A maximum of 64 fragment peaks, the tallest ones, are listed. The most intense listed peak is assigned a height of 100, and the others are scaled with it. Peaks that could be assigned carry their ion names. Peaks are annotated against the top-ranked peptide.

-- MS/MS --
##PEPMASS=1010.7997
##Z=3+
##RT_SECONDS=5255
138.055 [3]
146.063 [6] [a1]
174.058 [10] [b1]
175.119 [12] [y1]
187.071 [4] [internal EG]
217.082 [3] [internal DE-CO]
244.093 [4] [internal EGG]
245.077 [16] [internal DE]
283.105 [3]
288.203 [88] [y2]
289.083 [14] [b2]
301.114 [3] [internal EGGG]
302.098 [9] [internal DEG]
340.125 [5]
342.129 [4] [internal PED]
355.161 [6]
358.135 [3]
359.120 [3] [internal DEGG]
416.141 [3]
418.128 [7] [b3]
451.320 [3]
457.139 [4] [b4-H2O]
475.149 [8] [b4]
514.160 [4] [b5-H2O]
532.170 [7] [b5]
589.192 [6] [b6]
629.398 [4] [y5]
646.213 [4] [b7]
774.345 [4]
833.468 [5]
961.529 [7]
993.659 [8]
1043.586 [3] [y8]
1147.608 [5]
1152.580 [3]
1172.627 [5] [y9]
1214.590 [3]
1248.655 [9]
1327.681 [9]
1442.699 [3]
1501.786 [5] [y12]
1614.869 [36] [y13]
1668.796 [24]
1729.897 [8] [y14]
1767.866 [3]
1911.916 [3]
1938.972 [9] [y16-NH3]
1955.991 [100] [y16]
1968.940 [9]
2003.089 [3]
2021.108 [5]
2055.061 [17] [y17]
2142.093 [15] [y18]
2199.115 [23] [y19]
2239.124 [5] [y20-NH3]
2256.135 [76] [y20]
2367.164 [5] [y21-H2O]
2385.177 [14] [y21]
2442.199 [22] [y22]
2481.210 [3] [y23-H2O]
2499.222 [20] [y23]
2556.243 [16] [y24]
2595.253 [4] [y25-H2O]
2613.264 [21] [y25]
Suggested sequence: [+42.0106]-MDEGGGGEGGSVPEDLSLEEREELLDIR (0.99)
PTMs: acetylation on the N-terminus
Chemical formula: C124H200N34O52S
Monoisotopic mass: 3029.3772 Da
Bond coverage: 20 of 27
Measured neutral mass: 3029.377 Da

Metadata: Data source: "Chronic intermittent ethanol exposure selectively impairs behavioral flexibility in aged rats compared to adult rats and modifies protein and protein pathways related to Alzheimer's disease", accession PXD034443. Sample species: Rattus norvegicus. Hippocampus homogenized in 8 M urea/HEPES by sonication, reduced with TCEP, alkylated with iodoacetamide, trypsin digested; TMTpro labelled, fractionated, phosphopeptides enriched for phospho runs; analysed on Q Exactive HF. Conditions of this sample: material: hippocampus; time: young adult (8 weeks old at start); tmt mix: ethanol gavage and water gavage rats; fraction: 20. Digest: trypsin. Acquired on Q Exactive HF.